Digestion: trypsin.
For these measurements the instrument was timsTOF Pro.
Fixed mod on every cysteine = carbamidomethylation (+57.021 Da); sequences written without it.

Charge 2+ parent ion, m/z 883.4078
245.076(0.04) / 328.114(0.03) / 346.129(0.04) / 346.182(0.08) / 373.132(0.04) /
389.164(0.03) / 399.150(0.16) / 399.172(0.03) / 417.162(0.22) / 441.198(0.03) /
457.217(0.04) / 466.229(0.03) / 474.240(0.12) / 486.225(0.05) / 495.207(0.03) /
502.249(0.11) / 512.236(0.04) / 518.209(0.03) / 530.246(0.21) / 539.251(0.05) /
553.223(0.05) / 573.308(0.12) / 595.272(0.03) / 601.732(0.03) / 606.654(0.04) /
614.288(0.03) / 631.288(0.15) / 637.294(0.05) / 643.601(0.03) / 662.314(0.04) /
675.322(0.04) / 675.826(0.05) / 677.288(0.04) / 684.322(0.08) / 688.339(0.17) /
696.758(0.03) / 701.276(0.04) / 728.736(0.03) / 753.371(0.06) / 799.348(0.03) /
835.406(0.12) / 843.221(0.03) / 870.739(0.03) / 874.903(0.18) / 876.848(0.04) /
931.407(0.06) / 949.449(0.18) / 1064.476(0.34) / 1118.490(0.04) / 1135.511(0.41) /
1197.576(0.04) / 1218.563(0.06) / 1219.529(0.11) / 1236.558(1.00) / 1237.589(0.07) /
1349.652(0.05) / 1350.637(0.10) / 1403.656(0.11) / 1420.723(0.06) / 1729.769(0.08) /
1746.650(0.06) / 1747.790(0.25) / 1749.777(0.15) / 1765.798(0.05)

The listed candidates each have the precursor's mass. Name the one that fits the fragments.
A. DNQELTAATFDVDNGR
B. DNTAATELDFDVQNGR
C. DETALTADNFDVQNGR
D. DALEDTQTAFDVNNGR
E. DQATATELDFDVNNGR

Pick C, DETALTADNFDVQNGR.

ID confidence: 99%
What each peak is:
ion	m/z
y11	1236.558
y10	1135.511
y9	1064.476
b4	417.162
b5	530.246
y8	949.449
y6	688.339
b4-H2O	399.150
b6	631.288
y5	573.308
y7	835.406
y4	474.240
a5	502.249
y13-NH3	1403.656
y11-NH3	1219.529
y3	346.182
b7-H2O	684.322
b9	931.407
y11-H2O	1218.563
prec	1765.798
y12	1349.652
y12(2+) iso1	675.826
b3	346.129
y12(2+)	675.322
y10-NH3	1118.490
b5-H2O	512.236
y4-NH3	457.217
b2	245.076
a4	389.164
b3-H2O	328.114
y8-H2O(2+)	466.229
b8-H2O	799.348